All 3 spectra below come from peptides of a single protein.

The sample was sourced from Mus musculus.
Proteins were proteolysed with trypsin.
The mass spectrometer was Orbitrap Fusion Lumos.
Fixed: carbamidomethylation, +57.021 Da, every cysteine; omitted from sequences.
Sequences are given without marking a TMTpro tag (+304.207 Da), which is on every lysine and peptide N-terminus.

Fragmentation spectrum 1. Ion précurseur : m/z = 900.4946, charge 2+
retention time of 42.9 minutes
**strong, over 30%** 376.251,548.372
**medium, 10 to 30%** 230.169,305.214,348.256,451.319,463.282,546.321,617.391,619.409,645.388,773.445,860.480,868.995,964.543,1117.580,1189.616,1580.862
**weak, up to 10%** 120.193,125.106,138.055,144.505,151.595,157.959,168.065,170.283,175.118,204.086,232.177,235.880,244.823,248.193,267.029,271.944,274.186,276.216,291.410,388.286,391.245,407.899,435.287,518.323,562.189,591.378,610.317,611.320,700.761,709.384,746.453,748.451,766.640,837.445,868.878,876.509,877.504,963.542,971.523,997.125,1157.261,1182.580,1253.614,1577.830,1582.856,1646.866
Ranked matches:
1. ASM(ox)VQSQEAPK | confident, 99%
What each peak is: 305.214 [intact tag], 348.256 [a1], 376.251 [b1], 435.287 [a2], 451.319 [y1], 463.282 [b2], 546.321 [b3-CH4SO], 548.372 [y2], 610.317 [b3], 619.409 [y3], 645.388 [b4-CH4SO], 709.384 [b4], 748.451 [y4], 773.445 [b5-CH4SO], 837.445 [b5], 860.480 [b6-CH4SO], 876.509 [y5], 963.542 [y6], 1117.580 [b8-CH4SO]

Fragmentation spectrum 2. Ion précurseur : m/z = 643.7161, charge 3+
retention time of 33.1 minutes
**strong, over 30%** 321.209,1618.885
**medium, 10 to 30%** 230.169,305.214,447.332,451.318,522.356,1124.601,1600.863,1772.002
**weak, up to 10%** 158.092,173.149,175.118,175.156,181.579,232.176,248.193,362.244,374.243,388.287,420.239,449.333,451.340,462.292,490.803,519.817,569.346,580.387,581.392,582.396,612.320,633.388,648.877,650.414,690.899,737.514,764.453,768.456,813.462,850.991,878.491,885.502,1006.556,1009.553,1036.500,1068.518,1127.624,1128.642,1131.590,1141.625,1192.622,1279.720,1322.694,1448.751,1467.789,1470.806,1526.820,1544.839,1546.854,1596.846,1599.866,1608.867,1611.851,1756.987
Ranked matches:
1. KGEGGQNQAK | confident, 99%
What each peak is: 305.214 [intact tag], 451.318 [y1], 462.292 [b3 2+], 490.803 [b4 2+], 522.356 [y2], 633.388 [y3-NH3], 650.414 [y3], 737.514 [b1], 764.453 [y4], 1006.556 [y7], 1192.622 [y9], 1279.720 [b7]

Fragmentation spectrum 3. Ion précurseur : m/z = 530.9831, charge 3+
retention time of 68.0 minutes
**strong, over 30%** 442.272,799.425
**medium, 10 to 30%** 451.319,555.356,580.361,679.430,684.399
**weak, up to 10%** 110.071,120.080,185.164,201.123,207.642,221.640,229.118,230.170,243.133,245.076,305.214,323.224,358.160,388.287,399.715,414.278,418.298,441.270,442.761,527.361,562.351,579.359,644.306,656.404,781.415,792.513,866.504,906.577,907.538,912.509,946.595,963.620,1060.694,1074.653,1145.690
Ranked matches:
1. HLEDIVEK | confident, 99%
What each peak is: 110.071 [H immonium], 201.123 [int. DI-CO], 221.640 [b1 2+], 229.118 [int. DI], 243.133 [int. LE], 245.076 [int. ED], 305.214 [intact tag], 358.160 [int. LED], 414.278 [a1], 442.272 [b1], 451.319 [y1], 527.361 [a2], 555.356 [b2], 562.351 [y2-H2O], 580.361 [y2], 656.404 [a3], 679.430 [y3], 684.399 [b3], 781.415 [b4-H2O], 792.513 [y4], 799.425 [b4], 907.538 [y5], 912.509 [b5]

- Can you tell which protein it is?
  Ribosome-binding protein 1 (Rrbp1, Q99PL5).